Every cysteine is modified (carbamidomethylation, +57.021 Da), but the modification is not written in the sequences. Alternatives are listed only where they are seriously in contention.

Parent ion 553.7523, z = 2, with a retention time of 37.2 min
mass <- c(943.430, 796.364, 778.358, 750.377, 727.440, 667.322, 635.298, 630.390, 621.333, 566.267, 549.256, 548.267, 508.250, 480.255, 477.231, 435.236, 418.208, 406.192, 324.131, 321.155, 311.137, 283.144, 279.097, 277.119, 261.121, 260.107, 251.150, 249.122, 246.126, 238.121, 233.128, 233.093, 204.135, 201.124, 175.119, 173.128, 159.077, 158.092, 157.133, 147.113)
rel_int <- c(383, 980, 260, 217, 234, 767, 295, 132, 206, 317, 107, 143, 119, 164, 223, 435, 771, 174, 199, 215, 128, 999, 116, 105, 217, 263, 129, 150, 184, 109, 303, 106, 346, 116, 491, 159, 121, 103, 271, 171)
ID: YFETMPYR (prob. 99%)
Modified residues: none; Precursor error: -0.2 ppm; Share of listed intensity explained: 64%; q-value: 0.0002; Cleavage: one end was not made by the enzyme
Assigned peaks: 158.092 = y1-NH3, 175.119 = y1, 233.093 = int TM, 233.128 = int PY-CO, 249.122 = int FE-CO, 261.121 = int PY, 277.119 = int FE, 283.144 = a2, 311.137 = b2, 321.155 = y2-NH3, 418.208 = y3-NH3, 435.236 = y3, 548.267 = y4-H2O, 549.256 = y4-NH3, 566.267 = y4, 667.322 = y5, 778.358 = y6-H2O, 796.364 = y6, 943.430 = y7

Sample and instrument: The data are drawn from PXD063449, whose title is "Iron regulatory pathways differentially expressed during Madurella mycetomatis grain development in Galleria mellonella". Taxonomy: Madurella mycetomatis. The sample: strain: MM55; material: mycelia; treatment: iron limitation; time: 7 days; medium: iron-deplete yeast nitrogen base with glucose and glutamine, pH 6.5; extract: SDS lysate, FASP tryptic digest. The proteins underwent trypsin digestion. Peptides were fragmented with HCD and the spectra were recorded on Q Exactive.